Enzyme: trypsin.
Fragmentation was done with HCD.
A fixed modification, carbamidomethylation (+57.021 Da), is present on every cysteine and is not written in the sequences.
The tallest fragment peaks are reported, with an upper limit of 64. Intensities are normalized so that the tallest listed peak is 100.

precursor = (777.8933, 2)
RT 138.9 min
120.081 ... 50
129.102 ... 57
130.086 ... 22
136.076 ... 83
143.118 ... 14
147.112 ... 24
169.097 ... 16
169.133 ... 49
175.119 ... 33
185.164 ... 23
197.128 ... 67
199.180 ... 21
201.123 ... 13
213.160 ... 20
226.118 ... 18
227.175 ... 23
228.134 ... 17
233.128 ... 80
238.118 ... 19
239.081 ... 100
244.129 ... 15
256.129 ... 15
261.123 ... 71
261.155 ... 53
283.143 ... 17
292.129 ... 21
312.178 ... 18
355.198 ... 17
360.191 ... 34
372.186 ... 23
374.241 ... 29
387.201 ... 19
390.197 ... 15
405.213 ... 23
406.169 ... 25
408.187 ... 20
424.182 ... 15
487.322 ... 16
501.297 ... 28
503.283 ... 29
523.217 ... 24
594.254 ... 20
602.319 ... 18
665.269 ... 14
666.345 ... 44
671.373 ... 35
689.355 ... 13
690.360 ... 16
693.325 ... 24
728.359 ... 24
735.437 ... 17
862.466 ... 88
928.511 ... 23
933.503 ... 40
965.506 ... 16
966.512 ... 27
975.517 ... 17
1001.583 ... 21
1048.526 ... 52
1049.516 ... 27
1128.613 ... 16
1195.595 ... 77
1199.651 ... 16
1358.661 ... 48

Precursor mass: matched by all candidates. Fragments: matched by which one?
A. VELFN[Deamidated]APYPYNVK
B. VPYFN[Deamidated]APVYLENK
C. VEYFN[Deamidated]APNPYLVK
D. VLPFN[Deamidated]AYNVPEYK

B, peptide VPYFN[Deamidated]APVYLENK.

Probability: 99%
Peak identities: y1+ (147.112) | y2+ (261.155) | y3+ (390.197) | y4+ (503.283) | y5+ (666.345) | y7+ (862.466) | y8+ (933.503) | y9+ (1048.526) | y10+ (1195.595) | y11+ (1358.661) | y12++ (728.359) | b2+ (197.128) | b3+ (360.191) | b6+ (693.325) | y1-H2O+ (129.102) | y1-NH3+ (130.086) | y2-NH3+ (244.129) | y3-H2O+ (372.186) | a2+ (169.133) | internal AP (169.097) | internal PY-CO (233.128) | internal PY (261.123) | internal PYFN[Deamidated] (523.217) | internal PYFN[Deamidated]A (594.254) | internal PVYLE (602.319) | F immonium (120.081) | Y immonium (136.076)